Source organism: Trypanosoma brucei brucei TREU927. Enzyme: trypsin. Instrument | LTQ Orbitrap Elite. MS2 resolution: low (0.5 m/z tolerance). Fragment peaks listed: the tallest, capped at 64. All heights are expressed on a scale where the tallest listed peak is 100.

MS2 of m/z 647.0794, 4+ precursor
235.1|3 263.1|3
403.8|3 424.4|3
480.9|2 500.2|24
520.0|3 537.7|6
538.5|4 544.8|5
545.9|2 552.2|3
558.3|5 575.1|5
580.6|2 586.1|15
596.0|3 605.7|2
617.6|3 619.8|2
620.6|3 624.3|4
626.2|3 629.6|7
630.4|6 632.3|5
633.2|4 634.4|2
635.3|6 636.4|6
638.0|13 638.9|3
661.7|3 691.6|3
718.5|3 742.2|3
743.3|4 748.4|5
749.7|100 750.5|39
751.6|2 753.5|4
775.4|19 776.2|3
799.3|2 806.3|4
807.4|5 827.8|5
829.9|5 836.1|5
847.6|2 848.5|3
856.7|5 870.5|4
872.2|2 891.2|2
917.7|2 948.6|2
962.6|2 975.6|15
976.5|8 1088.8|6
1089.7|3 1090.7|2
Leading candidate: VYVDDVGVQLPMVPPHAPVHEMR
Conf.: 0.99
Monoisotopic mass: 2584.2930 Da | Precursor error: -1.8 ppm | Protein's organism: Trypanosoma brucei
What each peak is: 263.1: b2+; 500.2: y13+++; 586.1: y10++; 748.4: b7+; 749.7: y13++; 775.4: y21+++; 847.6: b8+; 975.6: b9+; 1088.8: b10+; 1089.7: b10+ 13C